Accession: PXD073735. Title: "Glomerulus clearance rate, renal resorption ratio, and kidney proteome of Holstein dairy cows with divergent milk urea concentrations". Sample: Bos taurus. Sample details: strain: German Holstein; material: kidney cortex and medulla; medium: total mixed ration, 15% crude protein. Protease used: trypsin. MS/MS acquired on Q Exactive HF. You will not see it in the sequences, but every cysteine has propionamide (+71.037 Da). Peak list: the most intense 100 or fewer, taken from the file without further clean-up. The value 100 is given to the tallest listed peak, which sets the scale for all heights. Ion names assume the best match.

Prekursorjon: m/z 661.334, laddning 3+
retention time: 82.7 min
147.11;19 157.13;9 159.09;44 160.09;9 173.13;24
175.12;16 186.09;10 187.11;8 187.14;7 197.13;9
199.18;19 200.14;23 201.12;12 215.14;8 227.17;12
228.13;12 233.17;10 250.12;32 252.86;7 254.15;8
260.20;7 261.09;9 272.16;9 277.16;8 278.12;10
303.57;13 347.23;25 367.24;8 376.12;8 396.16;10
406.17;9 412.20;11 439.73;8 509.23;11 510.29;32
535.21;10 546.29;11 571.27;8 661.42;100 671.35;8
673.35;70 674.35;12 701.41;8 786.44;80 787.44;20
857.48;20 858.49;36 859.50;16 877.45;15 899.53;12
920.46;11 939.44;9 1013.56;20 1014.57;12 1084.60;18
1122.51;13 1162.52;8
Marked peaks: y1 (147.11), y2 (260.20), y3 (347.23), y4 (510.29), y5 (673.35), y6 (786.44), y7 (899.53), y8 (1013.56), y9 (1084.60), b2 (278.12), b3 (406.17), b4 (535.21), b2-17 (261.09), a2 (250.12), int(SL-28) (173.13), int(AN) (186.09), int(II-28) (199.18), int(NI-28) (200.14), int(SL) (201.12), int(II) (227.17), int(NI) (228.13), int(SLA-18) (254.15), int(SLA) (272.16), y5 iso1 (674.35), y6 iso1 (787.44), y8 iso1 (1014.57)
What it could be: {"NYQEYSLANIIYYSLK": "confident"}
Bonds covered: 12 of 15; Protein match: ATP synthase F(1) complex subunit gamma, mitochondrial (ATP5F1C, P05631); Location: 228-243; Species: Bos taurus; Measured neutral mass: 1980.980 Da